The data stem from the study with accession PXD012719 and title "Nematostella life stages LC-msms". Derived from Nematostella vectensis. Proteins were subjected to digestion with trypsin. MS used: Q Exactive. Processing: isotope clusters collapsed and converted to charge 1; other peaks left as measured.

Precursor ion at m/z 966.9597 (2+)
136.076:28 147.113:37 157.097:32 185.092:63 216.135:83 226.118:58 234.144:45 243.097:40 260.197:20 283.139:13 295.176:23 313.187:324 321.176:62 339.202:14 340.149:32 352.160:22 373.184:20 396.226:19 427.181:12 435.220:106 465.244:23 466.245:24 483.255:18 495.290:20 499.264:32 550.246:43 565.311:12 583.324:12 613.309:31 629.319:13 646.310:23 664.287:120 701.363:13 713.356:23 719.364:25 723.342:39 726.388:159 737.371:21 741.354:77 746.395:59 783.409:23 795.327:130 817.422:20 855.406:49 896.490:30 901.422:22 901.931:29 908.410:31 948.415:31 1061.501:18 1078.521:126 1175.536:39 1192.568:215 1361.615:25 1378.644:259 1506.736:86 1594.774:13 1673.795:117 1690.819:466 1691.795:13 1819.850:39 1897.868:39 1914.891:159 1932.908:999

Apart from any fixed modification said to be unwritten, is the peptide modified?
Yes. What should be reported: acetylation on the N-terminus.

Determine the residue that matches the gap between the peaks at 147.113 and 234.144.
The gap comes to 87.031. The residue that fits is serine (S), residue mass 87.032.

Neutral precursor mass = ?
1931.905 Da, calculated as (m/z − 1.00728) × 2.

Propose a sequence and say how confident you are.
{"[Acetyl]-AEPSKWNIGLMNDNSSK": "99%"}

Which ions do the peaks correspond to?
p+ = 1932.908, y15+ = 1690.819, int(PSK) = 313.187, y12+ = 1378.644, y11+ = 1192.568, int(PSKWNI) = 726.388, y7+ = 795.327, y10+ = 1078.521, y6+ = 664.287, y15-NH3+ = 1673.795, y4+ = 435.220, y13+ = 1506.736, y2-H2O+ = 216.135, b6+ = 741.354, int(PS) = 185.092, y3+ = 321.176, b7+ = 855.406, y2+ = 234.144, y5+ = 550.246, b2+ = 243.097, b6-H2O+ = 723.342, y11-NH3+ = 1175.536, y16+ = 1819.850, y1+ = 147.113, int(PS-CO) = 157.097, int(PSKW) = 499.264, b3+ = 340.149, y9-NH3+ = 948.415, int(PSKWN) = 613.309, y8+ = 908.410, y16-NH3++ = 901.931, y12-NH3+ = 1361.615, int(PSK-H2O) = 295.176, a6+ = 713.356, y16-H2O++ = 901.422, y10-NH3+ = 1061.501, b4+ = 427.181